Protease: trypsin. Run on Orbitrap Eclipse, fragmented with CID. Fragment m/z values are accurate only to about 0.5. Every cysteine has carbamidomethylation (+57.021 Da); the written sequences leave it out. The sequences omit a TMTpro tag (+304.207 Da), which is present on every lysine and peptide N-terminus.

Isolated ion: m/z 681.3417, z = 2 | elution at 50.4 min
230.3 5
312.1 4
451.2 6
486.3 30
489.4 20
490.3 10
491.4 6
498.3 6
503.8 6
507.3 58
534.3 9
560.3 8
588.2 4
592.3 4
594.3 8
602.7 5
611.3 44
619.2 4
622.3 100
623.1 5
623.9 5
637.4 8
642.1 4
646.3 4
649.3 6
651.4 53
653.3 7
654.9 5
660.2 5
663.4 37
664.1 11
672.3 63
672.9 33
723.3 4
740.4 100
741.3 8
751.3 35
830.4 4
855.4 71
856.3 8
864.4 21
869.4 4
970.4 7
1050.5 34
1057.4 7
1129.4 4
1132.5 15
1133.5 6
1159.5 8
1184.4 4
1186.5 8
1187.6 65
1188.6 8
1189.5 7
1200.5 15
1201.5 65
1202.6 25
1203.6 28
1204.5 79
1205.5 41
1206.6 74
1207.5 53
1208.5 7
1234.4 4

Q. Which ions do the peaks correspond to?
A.
312.1: y2
489.4: b2-H2O
498.3: y3
507.3: b2
594.3: a3 or y4-NH3
611.3: y4
622.3: b3
623.1: b3 13C
672.3: precursor-H2O²⁺
740.4: y5
741.3: y5 13C
751.3: b4
855.4: y6
856.3: y6 13C
864.4: b5
970.4: y7
1050.5: b6
1187.6: b7
1188.6: b7 13C

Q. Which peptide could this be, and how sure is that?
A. SDDELWHR (confident, 99%)

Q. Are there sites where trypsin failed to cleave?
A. No.

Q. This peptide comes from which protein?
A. ATPase involved in DNA repair (KY5_1296, A0A291Q4B5), residues 166 to 173 (other genes whose proteins hold it: 1).

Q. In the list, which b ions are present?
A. b2, b3, b4, b5, b6 and b7.